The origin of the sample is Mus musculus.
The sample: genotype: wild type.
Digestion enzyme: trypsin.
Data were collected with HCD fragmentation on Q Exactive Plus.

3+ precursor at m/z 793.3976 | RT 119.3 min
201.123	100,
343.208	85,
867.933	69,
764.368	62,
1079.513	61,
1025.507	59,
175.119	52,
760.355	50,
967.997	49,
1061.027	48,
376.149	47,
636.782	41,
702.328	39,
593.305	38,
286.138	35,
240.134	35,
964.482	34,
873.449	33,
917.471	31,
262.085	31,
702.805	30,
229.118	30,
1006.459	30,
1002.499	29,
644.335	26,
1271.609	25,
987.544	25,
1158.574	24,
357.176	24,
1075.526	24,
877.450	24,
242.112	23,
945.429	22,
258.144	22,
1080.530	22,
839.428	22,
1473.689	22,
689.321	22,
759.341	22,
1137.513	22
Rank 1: GSLADTVGHLRPGDEVLEWNGR
Estimated confidence: high, 90%
PTMs: none | Mass error: -2.7 ppm | Intensity explained: 32% | Bonds covered: 10 of 21 | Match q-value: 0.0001 | Protein match: Regulating synaptic membrane exocytosis protein 2 (Rims2, Q9EQZ7) | Location: 713-734 | Organism: Mus musculus | Precursor neutral mass: 2377.171 Da
Fragment assignments: {"175.119": "y1", "240.134": "b3-H2O", "258.144": "b3", "839.428": "y14^2", "867.933": "y15^2", "873.449": "y7", "917.471": "y16^2", "967.997": "y17^2", "1002.499": "y8", "1025.507": "y18^2", "1061.027": "y19^2", "1271.609": "y11"}